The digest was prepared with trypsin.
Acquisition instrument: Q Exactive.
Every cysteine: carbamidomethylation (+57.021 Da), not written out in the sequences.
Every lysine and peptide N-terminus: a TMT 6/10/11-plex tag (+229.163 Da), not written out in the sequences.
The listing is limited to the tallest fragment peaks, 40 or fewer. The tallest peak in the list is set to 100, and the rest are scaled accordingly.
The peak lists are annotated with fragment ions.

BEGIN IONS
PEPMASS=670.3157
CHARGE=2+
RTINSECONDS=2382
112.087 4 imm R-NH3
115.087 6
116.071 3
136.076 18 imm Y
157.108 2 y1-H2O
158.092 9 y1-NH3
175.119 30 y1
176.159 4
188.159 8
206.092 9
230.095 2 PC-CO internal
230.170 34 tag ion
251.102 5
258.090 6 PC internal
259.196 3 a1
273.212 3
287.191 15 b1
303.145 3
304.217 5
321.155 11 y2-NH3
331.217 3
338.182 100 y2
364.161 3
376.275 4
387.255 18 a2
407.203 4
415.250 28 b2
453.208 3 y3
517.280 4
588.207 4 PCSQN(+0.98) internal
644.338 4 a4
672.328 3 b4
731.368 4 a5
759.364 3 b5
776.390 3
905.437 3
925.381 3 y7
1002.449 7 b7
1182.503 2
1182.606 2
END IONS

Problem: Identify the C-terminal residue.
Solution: R, arginine.

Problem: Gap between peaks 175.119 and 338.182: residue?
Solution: The peaks are 163.063 apart, matching tyrosine (Y) with residue mass 163.063.

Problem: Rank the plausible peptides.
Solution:
- GQPCSQN(+0.98)YR, secure, 99%

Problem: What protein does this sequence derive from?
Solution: Inorganic pyrophosphatase 2, mitochondrial (PPA2, Q9H2U2), residues 41 to 49.

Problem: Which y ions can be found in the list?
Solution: y1, y2, y3 and y7.